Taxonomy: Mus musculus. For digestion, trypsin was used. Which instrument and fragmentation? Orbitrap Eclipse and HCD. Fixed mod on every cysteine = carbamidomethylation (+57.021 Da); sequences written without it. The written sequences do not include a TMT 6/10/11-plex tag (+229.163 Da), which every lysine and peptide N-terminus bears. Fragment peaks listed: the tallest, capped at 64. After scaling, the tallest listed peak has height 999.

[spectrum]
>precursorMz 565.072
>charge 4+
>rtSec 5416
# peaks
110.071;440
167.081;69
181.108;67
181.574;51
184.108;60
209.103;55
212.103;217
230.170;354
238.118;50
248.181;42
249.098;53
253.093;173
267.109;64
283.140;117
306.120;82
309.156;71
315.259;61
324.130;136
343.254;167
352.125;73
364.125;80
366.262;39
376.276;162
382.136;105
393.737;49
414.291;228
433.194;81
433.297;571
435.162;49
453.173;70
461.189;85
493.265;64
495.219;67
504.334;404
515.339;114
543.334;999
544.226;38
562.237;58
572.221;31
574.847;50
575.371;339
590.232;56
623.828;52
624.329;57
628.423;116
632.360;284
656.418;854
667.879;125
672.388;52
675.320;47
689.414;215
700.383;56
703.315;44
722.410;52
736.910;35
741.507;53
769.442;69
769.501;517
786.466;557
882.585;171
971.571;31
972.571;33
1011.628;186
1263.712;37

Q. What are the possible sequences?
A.
* LAELLLEHDAHPNAAGK, probability 99%

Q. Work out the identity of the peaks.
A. 110.071: imm. H | 181.108: int. AH-CO | 184.108: int. PN-CO | 209.103: int. AH | 212.103: int. PN | 230.170: tag ion | 249.098: int. EH-H2O | 253.093: int. HD | 267.109: int. EH | 283.140: int. PNA | 315.259: a1 | 324.130: int. HDA | 343.254: b1 | 364.125: int. EHD-H2O | 376.276: y1 | 382.136: int. EHD | 393.737: y6^2+ | 414.291: b2 | 433.297: y2 | 453.173: int. EHDA | 461.189: int. HDAH | 495.219: int. LEHD | 504.334: y3 | 515.339: a3 | 543.334: b3 | 574.847: b8^2+ | 575.371: y4 | 623.828: y10^2+ | 624.329: y10^2+ 13C | 628.423: a4 | 632.360: b9^2+ | 656.418: b4 | 667.879: b10^2+ | 672.388: y5-NH3 | 689.414: y5 | 741.507: a5 | 769.442: y6-NH3 | 769.501: b5 | 786.466: y6 | 882.585: b6 | 1011.628: b7 | 1263.712: b9

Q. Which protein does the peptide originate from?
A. Ankyrin-1 (Ank1, Q02357), residues 547 to 563.